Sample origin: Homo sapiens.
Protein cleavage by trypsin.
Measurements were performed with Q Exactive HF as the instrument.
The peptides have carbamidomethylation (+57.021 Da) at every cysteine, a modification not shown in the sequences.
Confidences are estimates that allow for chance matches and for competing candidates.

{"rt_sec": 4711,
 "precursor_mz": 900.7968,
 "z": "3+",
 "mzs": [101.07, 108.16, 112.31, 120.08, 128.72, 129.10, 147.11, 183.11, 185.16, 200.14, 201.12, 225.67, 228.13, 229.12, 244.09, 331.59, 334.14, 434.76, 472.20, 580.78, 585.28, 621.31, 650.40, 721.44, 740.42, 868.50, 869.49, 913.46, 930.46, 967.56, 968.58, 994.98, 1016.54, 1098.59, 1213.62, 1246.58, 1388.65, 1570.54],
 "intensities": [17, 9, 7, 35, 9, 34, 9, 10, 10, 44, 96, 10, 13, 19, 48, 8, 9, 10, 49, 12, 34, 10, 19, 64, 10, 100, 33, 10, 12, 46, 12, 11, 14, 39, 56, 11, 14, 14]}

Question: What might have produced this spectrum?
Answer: DIQDLKFGVEQDVDMVFASFIRK
How sure: 99%

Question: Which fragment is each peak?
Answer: 101.07 (imm Q), 120.08 (imm F), 129.10 (y1-18), 147.11 (y1), 200.14 (y3-17^2+), 201.12 (a2), 229.12 (b2), 244.09 (int(QD)), 434.76 (y7^2+), 472.20 (b4), 585.28 (b5), 650.40 (y5), 721.44 (y6), 868.50 (y7), 967.56 (y8), 1016.54 (b9), 1098.59 (y9), 1213.62 (y10), 1388.65 (b12)

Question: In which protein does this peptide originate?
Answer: Pyruvate kinase PKM (PKM, P14618), residues 225 to 247.

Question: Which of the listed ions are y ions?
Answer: y1, y5, y6, y7, y8, y9 and y10.

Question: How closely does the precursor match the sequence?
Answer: The calculated value is m/z 900.7949, and the resulting error is +2.1 ppm.

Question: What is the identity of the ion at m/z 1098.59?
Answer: The peak at m/z 1098.59 comes from y9, that is, the last 9 residues (MVFASFIRK), charge 1+.